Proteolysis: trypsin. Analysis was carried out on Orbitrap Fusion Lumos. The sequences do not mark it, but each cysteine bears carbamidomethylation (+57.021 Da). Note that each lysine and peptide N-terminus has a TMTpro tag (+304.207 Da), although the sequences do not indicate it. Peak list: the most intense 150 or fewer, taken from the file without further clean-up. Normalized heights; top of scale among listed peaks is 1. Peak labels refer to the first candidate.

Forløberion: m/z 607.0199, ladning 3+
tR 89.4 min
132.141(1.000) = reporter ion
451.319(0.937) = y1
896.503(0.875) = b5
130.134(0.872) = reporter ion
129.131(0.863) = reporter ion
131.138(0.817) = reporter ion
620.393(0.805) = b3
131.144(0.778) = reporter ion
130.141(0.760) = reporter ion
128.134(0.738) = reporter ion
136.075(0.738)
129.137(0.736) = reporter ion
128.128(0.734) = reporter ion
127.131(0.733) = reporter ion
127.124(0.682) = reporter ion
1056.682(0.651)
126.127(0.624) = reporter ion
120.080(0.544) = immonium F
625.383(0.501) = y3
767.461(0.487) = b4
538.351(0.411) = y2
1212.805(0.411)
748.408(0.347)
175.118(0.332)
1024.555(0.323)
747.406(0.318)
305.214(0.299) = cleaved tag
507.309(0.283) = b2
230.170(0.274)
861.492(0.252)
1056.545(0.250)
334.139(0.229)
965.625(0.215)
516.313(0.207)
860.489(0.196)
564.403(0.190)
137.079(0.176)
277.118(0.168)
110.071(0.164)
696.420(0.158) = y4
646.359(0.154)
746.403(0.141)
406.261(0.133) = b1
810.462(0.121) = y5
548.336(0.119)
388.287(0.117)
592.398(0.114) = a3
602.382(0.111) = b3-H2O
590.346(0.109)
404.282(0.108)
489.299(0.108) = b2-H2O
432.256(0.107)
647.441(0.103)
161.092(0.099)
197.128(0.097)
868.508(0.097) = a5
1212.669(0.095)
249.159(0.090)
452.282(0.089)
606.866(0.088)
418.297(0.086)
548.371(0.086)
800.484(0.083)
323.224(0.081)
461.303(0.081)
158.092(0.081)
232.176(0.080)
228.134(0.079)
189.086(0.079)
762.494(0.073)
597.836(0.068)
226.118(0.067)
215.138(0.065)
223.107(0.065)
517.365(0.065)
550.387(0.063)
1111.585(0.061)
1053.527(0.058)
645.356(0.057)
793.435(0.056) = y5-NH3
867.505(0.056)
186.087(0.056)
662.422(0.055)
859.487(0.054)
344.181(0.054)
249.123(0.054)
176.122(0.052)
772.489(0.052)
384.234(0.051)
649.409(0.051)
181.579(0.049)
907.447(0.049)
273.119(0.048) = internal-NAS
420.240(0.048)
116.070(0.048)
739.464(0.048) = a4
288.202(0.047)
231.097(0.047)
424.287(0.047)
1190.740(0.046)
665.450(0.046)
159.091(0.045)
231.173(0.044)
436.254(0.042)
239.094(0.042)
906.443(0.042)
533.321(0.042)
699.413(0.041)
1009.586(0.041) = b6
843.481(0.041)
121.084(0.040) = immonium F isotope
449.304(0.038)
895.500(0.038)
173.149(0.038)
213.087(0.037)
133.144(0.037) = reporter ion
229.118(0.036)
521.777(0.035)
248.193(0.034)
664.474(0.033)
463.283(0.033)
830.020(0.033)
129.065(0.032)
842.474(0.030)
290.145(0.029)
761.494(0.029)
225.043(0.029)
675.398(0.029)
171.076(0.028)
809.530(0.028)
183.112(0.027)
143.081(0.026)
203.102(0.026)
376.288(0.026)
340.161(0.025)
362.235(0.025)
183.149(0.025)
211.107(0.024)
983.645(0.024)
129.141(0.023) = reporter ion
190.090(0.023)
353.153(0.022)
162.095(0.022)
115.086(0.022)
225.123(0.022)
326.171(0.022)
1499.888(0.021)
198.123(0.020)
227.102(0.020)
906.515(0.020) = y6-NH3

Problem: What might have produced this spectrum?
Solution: TTIFEINASSK
Confidence: very strong, 99%

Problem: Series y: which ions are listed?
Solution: y1, y2, y3, y4 and y5.

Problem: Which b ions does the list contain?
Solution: b1, b2, b3, b4, b5 and b6.